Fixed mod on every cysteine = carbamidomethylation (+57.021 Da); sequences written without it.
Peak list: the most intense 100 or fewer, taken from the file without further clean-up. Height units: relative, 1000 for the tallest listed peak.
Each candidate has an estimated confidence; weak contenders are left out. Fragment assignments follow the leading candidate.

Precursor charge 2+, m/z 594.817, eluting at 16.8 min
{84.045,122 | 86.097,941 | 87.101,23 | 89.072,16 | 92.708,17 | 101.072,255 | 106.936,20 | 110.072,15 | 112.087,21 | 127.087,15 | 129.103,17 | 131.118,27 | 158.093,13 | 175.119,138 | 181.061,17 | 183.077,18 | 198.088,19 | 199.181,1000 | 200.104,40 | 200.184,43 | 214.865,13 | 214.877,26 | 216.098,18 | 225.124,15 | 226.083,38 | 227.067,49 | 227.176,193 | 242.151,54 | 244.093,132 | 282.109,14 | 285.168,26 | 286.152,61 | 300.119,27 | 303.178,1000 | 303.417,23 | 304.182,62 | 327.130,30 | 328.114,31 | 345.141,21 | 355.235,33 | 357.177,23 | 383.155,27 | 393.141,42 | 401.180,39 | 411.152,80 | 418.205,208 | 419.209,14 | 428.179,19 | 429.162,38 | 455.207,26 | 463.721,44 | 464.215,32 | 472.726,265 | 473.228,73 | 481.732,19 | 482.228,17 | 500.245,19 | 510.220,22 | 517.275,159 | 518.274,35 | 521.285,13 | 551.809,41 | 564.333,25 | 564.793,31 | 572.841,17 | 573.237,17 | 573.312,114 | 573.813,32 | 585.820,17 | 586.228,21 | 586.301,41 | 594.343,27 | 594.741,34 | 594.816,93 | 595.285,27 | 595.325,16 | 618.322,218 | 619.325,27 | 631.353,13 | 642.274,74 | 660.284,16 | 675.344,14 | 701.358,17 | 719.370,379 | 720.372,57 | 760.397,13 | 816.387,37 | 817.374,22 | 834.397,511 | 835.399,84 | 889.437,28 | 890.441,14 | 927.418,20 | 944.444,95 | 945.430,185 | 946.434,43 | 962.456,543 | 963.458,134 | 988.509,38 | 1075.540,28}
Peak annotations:
m/z 84.045: imm(Q-17)
m/z 86.097: imm(L/I)
m/z 87.101: imm(L/I) isotope
m/z 101.072: imm(Q)
m/z 112.087: imm(R-17)
m/z 158.093: y1-17
m/z 175.119: y1
m/z 199.181: a2
m/z 200.184: a2 isotope
m/z 216.098: internal QD-28
m/z 227.176: b2
m/z 242.151: internal IQ
m/z 244.093: internal QD
m/z 285.168: y2-18
m/z 286.152: y2-17
m/z 303.178: y2
m/z 304.182: y2 isotope
m/z 327.130: internal QDT-18
m/z 345.141: internal QDT
m/z 355.235: b3
m/z 357.177: internal IQD
m/z 401.180: y3-17
m/z 418.205: y3
m/z 419.209: y3 isotope
m/z 472.726: y8-18^2+
m/z 473.228: y8-18^2+ isotope
m/z 481.732: y8^2+
m/z 500.245: y4-17
m/z 517.275: y4
m/z 518.274: y4 isotope
m/z 586.301: parent-17^2+
m/z 594.816: parent^2+
m/z 618.322: y5
m/z 619.325: y5 isotope
m/z 701.358: y6-18
m/z 719.370: y6
m/z 720.372: y6 isotope
m/z 816.387: y7-18
m/z 817.374: y7-17
m/z 834.397: y7
m/z 835.399: y7 isotope
m/z 944.444: y8-18
m/z 945.430: y8-17
m/z 946.434: y8-17 isotope
m/z 962.456: y8
m/z 963.458: y8 isotope
m/z 1075.540: y9
Candidate: LIQDTTVDQR
Conf.: high, 99%
PTMs: none | Matched intensity: 84% | Cleavages seen: 9 of 9 | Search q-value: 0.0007 | Organism: Candidatus Nitrospira | Neutral mass: 1187.619 Da

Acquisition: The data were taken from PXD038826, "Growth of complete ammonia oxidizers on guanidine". Sample: Candidatus Nitrospira inopinata. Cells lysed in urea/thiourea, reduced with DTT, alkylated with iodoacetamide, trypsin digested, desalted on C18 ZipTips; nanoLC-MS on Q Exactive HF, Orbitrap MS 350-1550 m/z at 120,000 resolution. Protein digestion was performed with trypsin. Tandem mass spectra were obtained on Q Exactive HF by means of HCD fragmentation.